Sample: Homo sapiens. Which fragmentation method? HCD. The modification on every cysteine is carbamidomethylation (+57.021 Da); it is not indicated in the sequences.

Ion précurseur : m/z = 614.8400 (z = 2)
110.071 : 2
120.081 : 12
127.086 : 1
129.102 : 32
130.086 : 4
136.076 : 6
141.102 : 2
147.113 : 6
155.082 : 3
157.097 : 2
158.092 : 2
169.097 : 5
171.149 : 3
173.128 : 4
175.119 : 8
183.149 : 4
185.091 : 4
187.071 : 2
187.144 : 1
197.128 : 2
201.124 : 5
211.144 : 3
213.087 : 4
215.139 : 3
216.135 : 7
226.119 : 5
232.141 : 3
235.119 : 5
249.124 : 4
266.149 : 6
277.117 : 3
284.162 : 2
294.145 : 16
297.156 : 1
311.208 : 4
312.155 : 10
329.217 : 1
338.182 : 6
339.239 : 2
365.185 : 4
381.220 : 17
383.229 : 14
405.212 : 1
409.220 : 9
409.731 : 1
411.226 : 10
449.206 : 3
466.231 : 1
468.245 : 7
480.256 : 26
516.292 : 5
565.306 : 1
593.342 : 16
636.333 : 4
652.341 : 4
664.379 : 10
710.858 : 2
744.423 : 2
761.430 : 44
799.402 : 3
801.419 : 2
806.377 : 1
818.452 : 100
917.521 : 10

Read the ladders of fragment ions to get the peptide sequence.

With a charge of 2+, the precursor at m/z 614.8400 amounts to 1227.665 Da as a neutral molecule.

y ions, from the C-terminus, starting at water plus a proton (19.018):
y1 175.119: +156.101 = R
y2 338.182: +163.063 = Y
y3 409.220: +71.038 = A
y4 480.256: +71.036 = A
y5 593.342: +113.086 = L/I
y6 664.379: +71.037 = A
y7 761.430: +97.051 = P
y8 818.452: +57.022 = G
y9 917.521: +99.069 = V
Intact peptide (MH+) less the final y ion: 311.15 = an unread stretch

Take a proton (1.007) as the start and read the b series from the N-terminus:
b2 213.087: +212.080 = maybe D + P; order not shown
b3 312.155: +99.068 = V
b4 411.226: +99.071 = V
b5 468.245: +57.019 = G
b6 565.306: +97.061 = P
b7 636.333: +71.027 = A

Combined: <212.080>VVGPALAAYR. These steps give only the mass of each gap. L = Leu or Ile.

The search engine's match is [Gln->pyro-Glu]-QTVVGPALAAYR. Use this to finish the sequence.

212.080 = [Gln->pyro-Glu]-QT (calculated 212.080)
The whole peptide comes to 1227.661 Da, against 1227.665 measured.

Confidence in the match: 99%
Fragment assignments:
127.09 int. GP-CO
129.10 int. VG-CO
136.08 Imm-Y
141.10 int. PA-CO
155.08 int. GP
157.10 int. VG
158.09 y1-NH3
169.10 int. PA
173.13 int. TV-CO
175.12 y1
185.09 a2
201.12 int. TV
213.09 b2
226.12 int. GPA
284.16 a3
294.15 b3-H2O
312.16 b3
338.18 y2
381.22 y7++
383.23 a4
409.22 y3
409.73 y8++
411.23 b4
468.25 b5
480.26 y4
565.31 b6
593.34 y5
636.33 b7
664.38 y6
761.43 y7
801.42 y8-NH3
818.45 y8
917.52 y9